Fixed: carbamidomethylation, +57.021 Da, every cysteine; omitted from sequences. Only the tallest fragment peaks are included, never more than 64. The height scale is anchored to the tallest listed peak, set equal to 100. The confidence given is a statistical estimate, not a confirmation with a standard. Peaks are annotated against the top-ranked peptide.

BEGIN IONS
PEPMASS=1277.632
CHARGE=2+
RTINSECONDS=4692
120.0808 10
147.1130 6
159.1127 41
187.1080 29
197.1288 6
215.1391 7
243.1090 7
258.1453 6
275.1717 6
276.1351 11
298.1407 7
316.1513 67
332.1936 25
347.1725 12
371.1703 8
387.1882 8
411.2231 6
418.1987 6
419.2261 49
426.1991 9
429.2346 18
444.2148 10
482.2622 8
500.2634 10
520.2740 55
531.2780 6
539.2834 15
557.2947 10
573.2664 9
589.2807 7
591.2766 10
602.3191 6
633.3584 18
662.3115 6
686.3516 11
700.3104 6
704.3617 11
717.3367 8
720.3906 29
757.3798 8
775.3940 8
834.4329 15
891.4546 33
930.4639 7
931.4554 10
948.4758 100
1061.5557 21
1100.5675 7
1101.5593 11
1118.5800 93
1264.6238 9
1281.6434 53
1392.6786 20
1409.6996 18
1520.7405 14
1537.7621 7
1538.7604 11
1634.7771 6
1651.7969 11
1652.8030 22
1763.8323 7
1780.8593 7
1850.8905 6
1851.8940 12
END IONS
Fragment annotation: 147.1130: y(1), 275.1717: y(2), 332.1936: y(3), 419.2261: y(4), 520.2740: y(5), 633.3584: y(6), 720.3906: y(7), 834.4329: y(8), 891.4546: y(9), 948.4758: y(10), 1061.5557: y(11), 1118.5800: y(12), 1281.6434: y(13), 1409.6996: y(14), 1537.7621: y(15), 1651.7969: y(16), 1850.8905: y(18), 187.1080: b(2), 316.1513: b(3), 429.2346: b(4), 557.2947: b(6), 704.3617: b(7), 775.3940: b(8), 258.1453: y(2)-NH3, 930.4639: y(10)-H2O, 931.4554: y(10)-NH3, 1100.5675: y(12)-H2O, 1101.5593: y(12)-NH3, 1264.6238: y(13)-NH3, 1392.6786: y(14)-NH3, 1520.7405: y(15)-NH3, 1634.7771: y(16)-NH3, 298.1407: b(3)-H2O, 411.2231: b(4)-H2O, 482.2622: b(5)-H2O, 539.2834: b(6)-H2O, 686.3516: b(7)-H2O, 159.1127: a(2), 197.1288: internal LT-H2O, 215.1391: internal LT, 243.1090: internal QN, 276.1351: internal AGF, 347.1725: internal FAQ, 371.1703: internal QNQ, 120.0808: imm. F, 1538.7604: y(15) isotope, 1652.8030: y(16) isotope, 1851.8940: y(18) isotope
Possible sequences:
#1 SVEIAGFAQNQQYGLGGNSLTSGQK, probability 0.99
PTMs: none
Monoisotopic mass: 2553.2459 Da
Matched intensity: 89%
Bonds covered: 22 of 24
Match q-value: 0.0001
Order not fixed by the main ion series: S1-V2, A5-G6

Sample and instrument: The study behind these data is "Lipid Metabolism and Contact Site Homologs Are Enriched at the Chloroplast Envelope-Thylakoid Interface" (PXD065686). Taxonomy: Lathyrus oleraceus. The sample: material: chloroplast membrane fraction; extract: sucrose gradient membrane fraction, in-gel tryptic digest. The proteins were cleaved with trypsin. Mass spectrometer used: Orbitrap Eclipse.